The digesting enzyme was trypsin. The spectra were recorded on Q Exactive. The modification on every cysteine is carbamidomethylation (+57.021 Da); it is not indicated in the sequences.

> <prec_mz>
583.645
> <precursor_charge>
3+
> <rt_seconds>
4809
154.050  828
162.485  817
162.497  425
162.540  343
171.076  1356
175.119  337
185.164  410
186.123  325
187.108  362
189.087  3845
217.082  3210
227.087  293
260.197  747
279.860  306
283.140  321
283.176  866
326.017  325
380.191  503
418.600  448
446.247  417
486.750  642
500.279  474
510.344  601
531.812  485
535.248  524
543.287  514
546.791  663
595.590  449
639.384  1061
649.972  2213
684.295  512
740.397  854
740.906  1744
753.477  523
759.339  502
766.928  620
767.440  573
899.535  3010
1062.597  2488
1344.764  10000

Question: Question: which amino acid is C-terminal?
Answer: Lysine [K].

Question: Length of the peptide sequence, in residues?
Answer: 15 residues in total.

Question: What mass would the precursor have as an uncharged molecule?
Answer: Neutral mass: 1747.913 Da; formula: (m/z − 1.00728) × 3.

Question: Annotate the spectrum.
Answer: 260.197 (y2 +IK); 510.344 (y4 +HI); 639.384 (y5 +E); 899.535 (y7 +FI); 1062.597 (y8 +Y); 1344.764 (y11 +PGK); 766.928 (y13++ +ST); 217.082 (b2 +SE); 189.087 (a2); 186.123 (int(GK)); 283.176 (int(PGK)); 380.191 (int(IEH))

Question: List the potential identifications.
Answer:
1. SESTPGKYFIEHIIK (0.99)